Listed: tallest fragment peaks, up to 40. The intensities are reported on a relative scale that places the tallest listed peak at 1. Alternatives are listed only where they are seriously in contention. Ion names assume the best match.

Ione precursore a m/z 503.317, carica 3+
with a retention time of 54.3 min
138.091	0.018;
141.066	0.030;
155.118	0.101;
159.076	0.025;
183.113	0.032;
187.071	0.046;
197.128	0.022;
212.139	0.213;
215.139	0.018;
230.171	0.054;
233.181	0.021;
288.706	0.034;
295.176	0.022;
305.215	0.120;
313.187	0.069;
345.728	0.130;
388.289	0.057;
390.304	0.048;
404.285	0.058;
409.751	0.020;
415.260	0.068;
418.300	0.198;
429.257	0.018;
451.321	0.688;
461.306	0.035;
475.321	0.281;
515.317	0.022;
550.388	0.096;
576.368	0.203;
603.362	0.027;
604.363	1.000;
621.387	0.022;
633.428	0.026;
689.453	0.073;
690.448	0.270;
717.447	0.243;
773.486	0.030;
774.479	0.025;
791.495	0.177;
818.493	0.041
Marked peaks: y1 +K[TMTpro] 451.321, y2 +V 550.388, y3 +T[Dehydrated] 633.428, y4 +G 690.448, y4 2+ 345.728, y5 +T 791.495, b1 +[TMTpro]-L 418.300, b2 +G 475.321, b3 +E 604.363, b4 +L 717.447, b5 +T 818.493, y5-H2O 773.486, a1 390.304, a3 576.368, a4 689.453, internal-GT[Dehydrated] 141.066, internal-T[Dehydrated]V-CO 155.118, internal-TG 159.076, internal-T[Dehydrated]V 183.113, internal-GE 187.071, internal-LT-H2O 197.128, internal-LT 215.139, whole tag 305.215
Peptide: [TMTpro]-LGELTGT[Dehydrated]VK[TMTpro] (prob. 85%)
Bond coverage: 8 of 8
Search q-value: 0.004
Source protein: Mitochondrial import inner membrane translocase subunit TIM44 (TIMM44, O43615)
Taxon: Homo sapiens
Stretches of unproven order: none

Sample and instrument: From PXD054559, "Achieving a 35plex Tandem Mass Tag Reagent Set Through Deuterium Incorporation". Sample source (organism): Homo sapiens. The digest was prepared with trypsin. Fragmentation = HCD.